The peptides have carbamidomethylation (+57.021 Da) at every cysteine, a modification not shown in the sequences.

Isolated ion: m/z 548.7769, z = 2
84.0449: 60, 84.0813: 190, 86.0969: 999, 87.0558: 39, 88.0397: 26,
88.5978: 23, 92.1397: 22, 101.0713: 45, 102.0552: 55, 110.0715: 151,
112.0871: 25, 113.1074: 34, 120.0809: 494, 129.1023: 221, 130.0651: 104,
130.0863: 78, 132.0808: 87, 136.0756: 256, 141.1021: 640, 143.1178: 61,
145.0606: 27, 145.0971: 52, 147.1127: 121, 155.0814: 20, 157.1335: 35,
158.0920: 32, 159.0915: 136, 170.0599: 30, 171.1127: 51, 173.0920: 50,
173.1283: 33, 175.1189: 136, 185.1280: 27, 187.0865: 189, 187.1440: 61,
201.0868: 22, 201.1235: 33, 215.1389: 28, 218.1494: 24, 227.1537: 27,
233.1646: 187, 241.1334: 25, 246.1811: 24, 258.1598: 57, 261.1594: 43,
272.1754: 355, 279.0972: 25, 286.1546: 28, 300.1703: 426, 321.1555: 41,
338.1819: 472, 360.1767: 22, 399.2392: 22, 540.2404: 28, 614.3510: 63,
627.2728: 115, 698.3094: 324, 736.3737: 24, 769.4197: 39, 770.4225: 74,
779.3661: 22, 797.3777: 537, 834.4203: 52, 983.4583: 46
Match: LWVASSDYR
Est. probability: 99%
Calculated monoisotopic mass: 1095.5349 Da; Bonds covered: 7 of 8; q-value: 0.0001; Source protein: Isoleucine--tRNA ligase (ileS, A3DDJ3)
Ions assigned:
mz,ion
86.0969,immonium L/I
88.0397,immonium D
112.0871,immonium R-NH3
136.0756,immonium Y
143.1178,VA-CO internal
158.0920,y1-NH3
159.0915,immonium W
171.1127,VA internal
175.1189,y1
258.1598,WV-CO internal
272.1754,a2
279.0972,DY internal
286.1546,WV internal
300.1703,b2
321.1555,y2-NH3
338.1819,y2
399.2392,b3
540.2404,y4
627.2728,y5
698.3094,y6
779.3661,y7-H2O
797.3777,y7
983.4583,y8

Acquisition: Recorded for this sample: organism: SEM1b microbial consortium (Ruminiclostridium thermocellum, Coprothermobacter proteolyticus, Methanothermobacter thermautotrophicus and others); material: cells from culture; medium: spruce cellulose medium; time: 23 h. Digestion was done with trypsin. Tandem mass spectra were obtained on Q Exactive by means of HCD fragmentation.